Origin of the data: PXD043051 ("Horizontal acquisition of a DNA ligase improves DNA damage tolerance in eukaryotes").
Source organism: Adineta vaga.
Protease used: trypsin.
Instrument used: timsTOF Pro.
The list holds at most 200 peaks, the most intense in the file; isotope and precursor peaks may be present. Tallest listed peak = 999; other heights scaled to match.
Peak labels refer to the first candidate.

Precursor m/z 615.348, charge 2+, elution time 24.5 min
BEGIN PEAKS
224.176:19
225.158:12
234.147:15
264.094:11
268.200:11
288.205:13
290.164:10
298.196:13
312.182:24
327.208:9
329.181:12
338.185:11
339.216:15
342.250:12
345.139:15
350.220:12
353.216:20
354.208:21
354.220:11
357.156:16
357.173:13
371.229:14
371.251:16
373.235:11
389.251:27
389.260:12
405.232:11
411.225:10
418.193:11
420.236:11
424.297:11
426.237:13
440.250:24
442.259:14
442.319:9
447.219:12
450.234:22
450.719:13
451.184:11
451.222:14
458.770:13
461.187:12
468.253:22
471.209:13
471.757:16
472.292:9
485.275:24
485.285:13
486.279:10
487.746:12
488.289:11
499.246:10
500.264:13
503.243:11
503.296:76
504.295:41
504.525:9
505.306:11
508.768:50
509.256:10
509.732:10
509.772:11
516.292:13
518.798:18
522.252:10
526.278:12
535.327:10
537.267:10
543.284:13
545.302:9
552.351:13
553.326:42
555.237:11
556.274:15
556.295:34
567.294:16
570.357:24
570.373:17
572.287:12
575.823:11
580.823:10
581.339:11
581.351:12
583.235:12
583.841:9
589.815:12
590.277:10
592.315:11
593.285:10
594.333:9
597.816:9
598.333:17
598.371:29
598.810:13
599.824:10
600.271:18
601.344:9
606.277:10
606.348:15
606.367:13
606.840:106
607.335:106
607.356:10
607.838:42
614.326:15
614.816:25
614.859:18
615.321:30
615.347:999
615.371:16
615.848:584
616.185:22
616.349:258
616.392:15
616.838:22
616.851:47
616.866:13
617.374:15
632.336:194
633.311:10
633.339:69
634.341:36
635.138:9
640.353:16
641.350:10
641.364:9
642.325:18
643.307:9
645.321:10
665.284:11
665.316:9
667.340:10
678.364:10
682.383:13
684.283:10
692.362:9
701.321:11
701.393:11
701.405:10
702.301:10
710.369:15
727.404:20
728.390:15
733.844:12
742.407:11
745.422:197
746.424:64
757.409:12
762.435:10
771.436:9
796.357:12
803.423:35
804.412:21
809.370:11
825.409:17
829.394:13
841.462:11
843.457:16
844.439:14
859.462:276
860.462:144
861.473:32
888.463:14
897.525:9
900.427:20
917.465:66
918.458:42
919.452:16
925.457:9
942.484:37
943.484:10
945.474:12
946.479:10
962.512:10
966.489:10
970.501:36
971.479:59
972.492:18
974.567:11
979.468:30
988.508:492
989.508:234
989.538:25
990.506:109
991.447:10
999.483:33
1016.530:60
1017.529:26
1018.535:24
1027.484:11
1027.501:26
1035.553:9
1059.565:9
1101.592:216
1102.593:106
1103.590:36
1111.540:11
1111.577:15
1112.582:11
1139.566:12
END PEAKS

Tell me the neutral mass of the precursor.
By the relation M = (m/z − 1.00728) × 2, M is 1228.681 Da.

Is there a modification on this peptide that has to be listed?
No, none to report.

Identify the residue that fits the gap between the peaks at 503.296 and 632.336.
That is a gap of 129.040, so it matches glutamate (E) (residue mass 129.043).

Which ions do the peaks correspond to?
m/z 224.176: b2-H2O
m/z 225.158: b2-NH3
m/z 288.205: y2
m/z 329.181: int(NTI)
m/z 345.139: int(ENT)
m/z 353.216: b3-H2O
m/z 354.208: b3-NH3
m/z 371.229: b3
m/z 389.251: y3
m/z 468.253: b4-NH3
m/z 471.757: b8(2+)
m/z 485.275: b4
m/z 485.285: y4-H2O
m/z 486.279: b4 iso1
m/z 503.296: y4
m/z 504.295: y4 iso1
m/z 581.339: b5-NH3
m/z 606.348: precursor-H2O(2+)
m/z 606.840: precursor-NH3(2+)
m/z 615.347: precursor(2+)
m/z 615.848: precursor(2+) iso1
m/z 616.349: precursor(2+) iso2
m/z 616.851: precursor(2+) iso3
m/z 632.336: y5
m/z 633.339: y5 iso1
m/z 634.341: y5 iso2
m/z 710.369: b6-NH3
m/z 727.404: b6
m/z 728.390: y6-NH3
m/z 745.422: y6
m/z 746.424: y6 iso1
m/z 841.462: y7-H2O
m/z 859.462: y7
m/z 860.462: y7 iso1
m/z 861.473: y7 iso2
m/z 925.457: b8-NH3
m/z 942.484: b8
m/z 943.484: b8 iso1
m/z 970.501: y8-H2O
m/z 971.479: y8-NH3
m/z 988.508: y8
m/z 989.508: y8 iso1
m/z 990.506: y8 iso2
m/z 1101.592: y9
m/z 1102.593: y9 iso1
m/z 1103.590: y9 iso2

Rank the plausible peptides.
KIENLENTIR (confidence 0.99)

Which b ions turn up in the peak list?
b3, b4, b6 and b8.

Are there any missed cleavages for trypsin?
Missed sites: 1, after K1.

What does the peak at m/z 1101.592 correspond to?
Ion: y9. m/z: 1101.592. Corresponds to the last 9 residues (IENLENTIR), charge 1+.

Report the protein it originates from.
Lamin (XAT740_LOCUS21274, A0A814T7N2, Adineta ricciae), residues 268 to 277 (shared; other genes: 1).